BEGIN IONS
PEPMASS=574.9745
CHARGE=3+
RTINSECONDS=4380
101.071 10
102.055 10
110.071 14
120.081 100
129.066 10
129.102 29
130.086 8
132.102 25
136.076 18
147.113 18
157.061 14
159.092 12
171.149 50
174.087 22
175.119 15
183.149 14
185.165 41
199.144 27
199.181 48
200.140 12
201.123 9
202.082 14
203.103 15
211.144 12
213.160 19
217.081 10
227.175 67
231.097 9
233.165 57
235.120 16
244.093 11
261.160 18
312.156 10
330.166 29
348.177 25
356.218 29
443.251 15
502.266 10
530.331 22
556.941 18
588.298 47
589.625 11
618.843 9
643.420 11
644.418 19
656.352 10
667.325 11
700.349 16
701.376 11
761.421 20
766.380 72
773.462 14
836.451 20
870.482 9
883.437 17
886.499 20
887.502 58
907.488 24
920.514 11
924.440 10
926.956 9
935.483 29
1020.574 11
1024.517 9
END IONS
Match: NSPLYQIAGDEFIKK
Confidence: probable
Other contenders: none in contention
Formula: C79H123N19O24
Error: +1.6 ppm
Explained intensity: 23%
Bond coverage: 6 of 14
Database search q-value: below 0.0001
Measured neutral mass: 1721.902 Da
Residues the ladder does not order: N1-S2, P3-L4, Y5-Q6, G9-K14
Fragment assignments:
  147.113 y1
  836.451 y7
  907.488 y8
  1020.574 y9
  656.352 y11++
  761.421 y13++
  202.082 b2
  129.102 y1-H2O
  130.086 y1-NH3
  174.087 a2
  101.071 immonium Q
  102.055 immonium E
  120.081 immonium F
  136.076 immonium Y

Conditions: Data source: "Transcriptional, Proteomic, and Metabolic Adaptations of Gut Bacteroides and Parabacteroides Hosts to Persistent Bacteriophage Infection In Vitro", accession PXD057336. Digestion was done with trypsin. Spectra were acquired by HCD fragmentation; the instrument was Orbitrap Exploris 480.